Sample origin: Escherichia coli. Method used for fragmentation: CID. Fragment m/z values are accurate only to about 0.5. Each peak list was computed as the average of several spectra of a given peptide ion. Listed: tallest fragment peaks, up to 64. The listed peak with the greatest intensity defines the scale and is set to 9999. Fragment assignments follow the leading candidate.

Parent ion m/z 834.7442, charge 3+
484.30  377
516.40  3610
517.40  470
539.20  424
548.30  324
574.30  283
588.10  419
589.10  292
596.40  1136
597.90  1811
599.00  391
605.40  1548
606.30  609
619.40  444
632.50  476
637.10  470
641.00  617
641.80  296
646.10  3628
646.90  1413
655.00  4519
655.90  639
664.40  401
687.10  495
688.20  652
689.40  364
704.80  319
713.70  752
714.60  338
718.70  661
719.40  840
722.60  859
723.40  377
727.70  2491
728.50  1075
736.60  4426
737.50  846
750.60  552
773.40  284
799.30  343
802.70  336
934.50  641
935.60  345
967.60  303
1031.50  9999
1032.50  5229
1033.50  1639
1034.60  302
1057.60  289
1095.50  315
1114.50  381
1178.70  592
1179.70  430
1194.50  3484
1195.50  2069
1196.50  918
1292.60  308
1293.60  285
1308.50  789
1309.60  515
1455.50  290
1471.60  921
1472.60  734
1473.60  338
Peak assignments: {"934.50": "y8", "1031.50": "y9 +P", "516.40": "y9^2", "1194.50": "y10 +Y", "597.90": "y10^2", "664.40": "b6", "1095.50": "b11", "605.40": "b12^2 +N", "1308.50": "b13 +V", "655.00": "b13^2", "1471.60": "b14 +Y", "736.60": "b14^2", "1057.60": "b20^2", "484.30": "y4-18", "596.40": "b12-18^2", "727.70": "b14-18^2 or b14-17^2", "935.60": "y8 M+1", "1032.50": "y9 M+1", "1195.50": "y10 M+1", "1309.60": "b13 M+1", "1472.60": "b14 M+1"}
What it could be:
  QLGHEVTGSDANVYPPM[Oxidation]STLLEK (0.90)
Modifications: oxidation on M17
Elemental formula: C108H172N28O38S
Calculated monoisotopic mass: 2501.2108 Da
Bonds covered: 7 of 22
Species: Escherichia coli
Order not shown by the fragments: Q1-V6, T7-A11, P16-L20, L21-K23